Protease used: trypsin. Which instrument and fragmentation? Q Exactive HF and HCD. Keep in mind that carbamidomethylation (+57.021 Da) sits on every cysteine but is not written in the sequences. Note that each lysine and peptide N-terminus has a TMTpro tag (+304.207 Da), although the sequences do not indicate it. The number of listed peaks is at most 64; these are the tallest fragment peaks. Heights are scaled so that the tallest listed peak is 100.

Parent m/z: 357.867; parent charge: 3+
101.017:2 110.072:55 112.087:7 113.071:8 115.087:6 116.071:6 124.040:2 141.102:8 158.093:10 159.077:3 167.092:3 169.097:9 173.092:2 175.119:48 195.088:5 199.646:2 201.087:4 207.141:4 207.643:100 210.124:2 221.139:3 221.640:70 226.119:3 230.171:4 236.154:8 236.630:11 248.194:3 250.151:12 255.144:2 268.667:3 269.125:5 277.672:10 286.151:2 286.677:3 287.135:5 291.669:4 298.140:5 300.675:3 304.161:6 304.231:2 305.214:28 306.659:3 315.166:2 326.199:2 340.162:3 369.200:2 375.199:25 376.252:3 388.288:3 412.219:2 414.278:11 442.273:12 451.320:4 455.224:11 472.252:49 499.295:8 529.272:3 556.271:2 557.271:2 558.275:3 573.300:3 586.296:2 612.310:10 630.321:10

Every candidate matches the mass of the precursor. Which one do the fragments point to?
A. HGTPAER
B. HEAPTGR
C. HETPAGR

A: HGTPAER.

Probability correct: 0.99
Assigned peaks: 110.072 [imm H], 112.087 [imm R-NH3], 141.102 [internal PA-CO], 158.093 [y1-NH3], 159.077 [internal GT], 169.097 [internal PA], 173.092 [internal AE-CO], 175.119 [y1], 201.087 [internal AE], 221.640 [b1++], 236.630 [y4++], 250.151 [b2++], 286.151 [y2-H2O], 287.135 [y2-NH3], 291.669 [b3-H2O++], 298.140 [internal PAE], 300.675 [b3++], 304.161 [y2], 305.214 [whole tag], 306.659 [y6-H2O++], 375.199 [y3], 414.278 [a1], 442.273 [b1], 455.224 [y4-NH3], 472.252 [y4], 499.295 [b2], 556.271 [y5-NH3], 573.300 [y5], 612.310 [y6-H2O], 630.321 [y6]